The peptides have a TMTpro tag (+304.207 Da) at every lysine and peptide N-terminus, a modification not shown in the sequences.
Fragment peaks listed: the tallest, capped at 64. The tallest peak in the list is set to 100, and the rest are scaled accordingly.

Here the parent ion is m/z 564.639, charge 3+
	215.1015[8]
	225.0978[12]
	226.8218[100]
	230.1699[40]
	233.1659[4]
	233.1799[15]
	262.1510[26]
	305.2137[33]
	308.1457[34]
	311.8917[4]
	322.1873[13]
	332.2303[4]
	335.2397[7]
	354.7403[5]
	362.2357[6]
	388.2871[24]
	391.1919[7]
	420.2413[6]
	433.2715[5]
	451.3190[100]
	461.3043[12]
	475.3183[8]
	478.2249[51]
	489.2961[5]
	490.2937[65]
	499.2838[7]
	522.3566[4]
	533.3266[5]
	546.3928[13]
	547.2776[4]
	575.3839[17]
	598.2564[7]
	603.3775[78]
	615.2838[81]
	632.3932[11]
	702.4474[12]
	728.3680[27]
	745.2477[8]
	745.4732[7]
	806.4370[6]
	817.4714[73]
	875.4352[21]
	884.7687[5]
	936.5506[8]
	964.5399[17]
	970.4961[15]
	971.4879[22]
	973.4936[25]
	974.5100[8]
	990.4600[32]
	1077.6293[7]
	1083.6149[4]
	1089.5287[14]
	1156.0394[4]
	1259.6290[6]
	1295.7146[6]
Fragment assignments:
| m/z | ion |
|---|---|
| 262.1510 | y2 |
| 391.1919 | y3 |
| 478.2249 | y4 |
| 615.2838 | y5 |
| 308.1457 | y5^2+ |
| 728.3680 | y6 |
| 875.4352 | y7 |
| 990.4600 | y8 |
| 1089.5287 | y9 |
| 1259.6290 | y11 |
| 362.2357 | b1 |
| 433.2715 | b2 |
| 490.2937 | b3 |
| 603.3775 | b4 |
| 702.4474 | b5 |
| 817.4714 | b6 |
| 964.5399 | b7 |
| 1077.6293 | b8 |
| 598.2564 | y5-NH3 |
| 575.3839 | a4 |
| 936.5506 | a7 |
| 215.1015 | internal VD |
| 225.0978 | internal HS |
| 305.2137 | cleaved tag |
ID: GAGLVDFIHSESR - 0.99
Mods: only the fixed ones
Elemental formula: C68[13C]7H119N19[15N]2O23
Share of listed intensity explained: 56%
Bond coverage: 11 of 12
Stretches of unproven order: S12-R13

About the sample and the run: Protease: trypsin. Data acquired on Orbitrap Fusion Lumos.